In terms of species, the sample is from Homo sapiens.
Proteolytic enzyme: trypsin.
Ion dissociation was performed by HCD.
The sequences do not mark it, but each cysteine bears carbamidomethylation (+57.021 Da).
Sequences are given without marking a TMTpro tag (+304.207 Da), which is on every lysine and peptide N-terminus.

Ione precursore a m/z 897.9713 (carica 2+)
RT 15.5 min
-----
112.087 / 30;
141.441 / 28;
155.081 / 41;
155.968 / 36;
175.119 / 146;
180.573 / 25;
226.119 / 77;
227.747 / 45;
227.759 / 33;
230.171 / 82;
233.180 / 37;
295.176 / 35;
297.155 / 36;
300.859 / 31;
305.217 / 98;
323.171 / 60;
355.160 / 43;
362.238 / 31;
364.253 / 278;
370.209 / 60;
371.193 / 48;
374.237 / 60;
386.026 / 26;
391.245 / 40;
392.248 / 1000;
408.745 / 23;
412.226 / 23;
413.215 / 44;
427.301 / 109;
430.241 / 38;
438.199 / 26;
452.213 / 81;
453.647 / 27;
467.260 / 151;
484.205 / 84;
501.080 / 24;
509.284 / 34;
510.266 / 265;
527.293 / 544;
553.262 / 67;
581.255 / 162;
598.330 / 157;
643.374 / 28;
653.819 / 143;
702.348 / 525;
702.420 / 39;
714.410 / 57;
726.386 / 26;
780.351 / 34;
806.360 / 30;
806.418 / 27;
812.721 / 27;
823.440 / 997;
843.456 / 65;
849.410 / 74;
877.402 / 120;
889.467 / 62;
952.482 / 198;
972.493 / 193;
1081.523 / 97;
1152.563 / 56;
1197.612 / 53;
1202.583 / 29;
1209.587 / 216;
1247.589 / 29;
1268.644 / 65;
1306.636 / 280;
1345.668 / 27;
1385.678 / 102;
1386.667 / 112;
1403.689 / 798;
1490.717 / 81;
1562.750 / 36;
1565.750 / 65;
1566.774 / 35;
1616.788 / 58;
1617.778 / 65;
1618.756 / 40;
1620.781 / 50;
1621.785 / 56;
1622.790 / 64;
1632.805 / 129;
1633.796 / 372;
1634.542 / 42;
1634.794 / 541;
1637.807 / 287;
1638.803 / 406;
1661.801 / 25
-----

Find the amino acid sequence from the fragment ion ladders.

The neutral mass calculated from the precursor m/z 897.9713 and charge 2+ is 1793.928 Da.

The y series goes from the C-terminus, and its starting value is water plus a proton (19.018):
y1 175.119: +156.101 = R
y(n) 430.241: +255.122 = a gap (residues unknown)
y(n) 527.293: +97.052 = P
y(n) 598.330: +71.037 = A
y(n) 726.386: +128.056 = Q
y(n) 823.440: +97.054 = P
y(n) 952.482: +129.042 = E
y(n) 1081.523: +129.041 = E
y(n) 1152.563: +71.040 = A
y(n) 1209.587: +57.024 = G
y(n) 1306.636: +97.049 = P
y(n) 1403.689: +97.053 = P
End of the y ladder to MH+: 391.25 = S with the terminal +304.21

b-ion ladder, read starting at the N-terminus, from a single proton (1.007):
b1 392.248: +391.241 = S with the terminal +304.21
b(n) 643.374: +251.126 = a gap (residues unknown)
b(n) 714.410: +71.036 = A
b(n) 843.456: +129.046 = E
b(n) 972.493: +129.037 = E
b(n) 1197.612: +225.119 = a gap that may be P + Q (this step gives no order)
b(n) 1268.644: +71.032 = A

Putting the steps together: SPPGAEEPQAP[gap 255.122]R. This is not a full sequence.

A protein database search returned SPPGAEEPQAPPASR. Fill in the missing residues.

255.122 = PAS (calculated 255.122)
Total: 1793.923 Da calculated, 1793.928 Da from the precursor.

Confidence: confident
Explained peaks: imm. R-NH3 112.087, int. PG 155.081, y1 175.119, int. PQ 226.119, int. PQA 297.155, whole tag 305.217, int. PPGA 323.171, int. EPQ 355.160, a1 364.253, b1 392.248, y8++ 412.226, y4-NH3 413.215, y4 430.241, int. PPGAE 452.213, int. EEPQ 484.205, y5-H2O 509.284, y5-NH3 510.266, y5 527.293, int. PPGAEE 581.255, y6 598.330, b4 643.374, y13++ 653.819, y14++ 702.348, b5 714.410, y7 726.386, y8-NH3 806.418, y8 823.440, b6 843.456, y9 952.482, b7 972.493, y10 1081.523, y11 1152.563, b9 1197.612, y12 1209.587, b10 1268.644, y13 1306.636, y14-H2O 1385.678, y14-NH3 1386.667, y14 1403.689